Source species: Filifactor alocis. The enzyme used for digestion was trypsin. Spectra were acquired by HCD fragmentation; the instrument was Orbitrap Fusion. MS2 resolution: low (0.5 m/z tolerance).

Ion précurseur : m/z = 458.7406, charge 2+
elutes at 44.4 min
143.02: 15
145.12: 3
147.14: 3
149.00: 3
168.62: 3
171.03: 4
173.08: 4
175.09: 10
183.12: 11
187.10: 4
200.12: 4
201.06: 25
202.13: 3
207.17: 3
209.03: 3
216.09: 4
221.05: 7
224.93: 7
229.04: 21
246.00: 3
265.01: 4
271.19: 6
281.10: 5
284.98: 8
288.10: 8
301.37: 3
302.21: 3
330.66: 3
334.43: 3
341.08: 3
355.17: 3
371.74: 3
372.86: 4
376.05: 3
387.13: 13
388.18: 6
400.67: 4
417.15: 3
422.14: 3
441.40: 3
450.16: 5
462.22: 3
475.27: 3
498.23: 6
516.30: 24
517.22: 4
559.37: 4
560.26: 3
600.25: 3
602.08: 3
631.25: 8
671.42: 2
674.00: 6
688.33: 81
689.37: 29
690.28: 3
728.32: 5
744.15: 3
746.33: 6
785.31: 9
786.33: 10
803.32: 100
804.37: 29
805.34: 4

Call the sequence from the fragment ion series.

Neutral mass 915.467 Da (precursor m/z 458.7406, 2+).

y ions read from the C-terminal end; the starting point is water plus a proton (19.018):
y1 175.09: +156.07 = R
y2 288.10: +113.01 = L/I
y3 387.13: +99.03 = V
y4 516.30: +129.17 = E
y5 631.25: +114.95 = D
y6 688.33: +57.08 = G
y7 803.32: +114.99 = D
MH+ minus the last y ion: 113.15 = L/I

Peptide matched to the spectrum: IDGDEVLR, computed mass 915.466 Da. Telling L from I takes more than these masses.

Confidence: 0.99
Explained peaks: 175.09 (y1+ +R); 288.10 (y2+ +L); 387.13 (y3+ +V); 516.30 (y4+ +E); 631.25 (y5+ +D); 688.33 (y6+ +G); 803.32 (y7+ +D); 229.04 (b2+ +ID); 498.23 (y4-H2O+); 785.31 (y7-H2O+); 786.33 (y7-NH3+); 201.06 (a2+); 517.22 (y4+ 13C); 689.37 (y6+ 13C); 804.37 (y7+ 13C)